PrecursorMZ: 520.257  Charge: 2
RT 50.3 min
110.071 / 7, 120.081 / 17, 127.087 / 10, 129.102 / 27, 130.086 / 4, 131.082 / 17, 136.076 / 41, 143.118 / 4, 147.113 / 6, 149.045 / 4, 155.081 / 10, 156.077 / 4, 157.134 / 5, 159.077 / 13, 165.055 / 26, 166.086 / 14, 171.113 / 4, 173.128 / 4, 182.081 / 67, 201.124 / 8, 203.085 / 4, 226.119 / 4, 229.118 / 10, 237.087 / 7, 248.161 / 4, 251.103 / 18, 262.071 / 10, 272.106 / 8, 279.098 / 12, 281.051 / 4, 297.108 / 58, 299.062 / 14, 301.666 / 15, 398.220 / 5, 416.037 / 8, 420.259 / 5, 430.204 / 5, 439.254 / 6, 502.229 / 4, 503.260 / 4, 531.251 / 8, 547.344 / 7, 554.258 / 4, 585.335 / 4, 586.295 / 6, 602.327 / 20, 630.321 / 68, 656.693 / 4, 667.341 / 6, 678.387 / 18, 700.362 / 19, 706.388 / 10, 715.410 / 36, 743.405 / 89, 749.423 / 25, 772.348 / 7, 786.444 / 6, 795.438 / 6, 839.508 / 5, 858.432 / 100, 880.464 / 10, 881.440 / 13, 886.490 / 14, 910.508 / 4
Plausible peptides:
#1 SADRTVIDY 0.99
PTMs: none
Chemical formula: C44H70N12O17
Explained intensity: 58%
Bonds covered: 6 of 8
Protein: Protein disulfide-isomerase (P4HB, P07237)
Observed mass: 1038.499 Da
What each peak is:
b8: 858.43
b7: 743.41
b6: 630.32
y1: 182.08
y2: 297.11
imm(Y): 136.08
a7: 715.41
a6: 602.33
a2: 131.08
y7: 881.44
b2: 159.08
y2-H2O: 279.10
internal ID: 229.12
b5: 531.25
internal TV: 201.12
b4: 430.20
internal TV-CO: 173.13
a5: 503.26

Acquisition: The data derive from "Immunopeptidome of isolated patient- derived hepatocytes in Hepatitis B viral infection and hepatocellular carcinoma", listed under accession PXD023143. The material is from Homo sapiens. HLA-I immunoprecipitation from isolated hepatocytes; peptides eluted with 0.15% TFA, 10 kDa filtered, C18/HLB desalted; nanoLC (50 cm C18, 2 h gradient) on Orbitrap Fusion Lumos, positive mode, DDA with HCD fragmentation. The sample: extract: HLA-I bound peptides (immunoprecipitation). Digestion protocol: none (no protease). Precursors were fragmented using HCD; instrument: Orbitrap Fusion Lumos.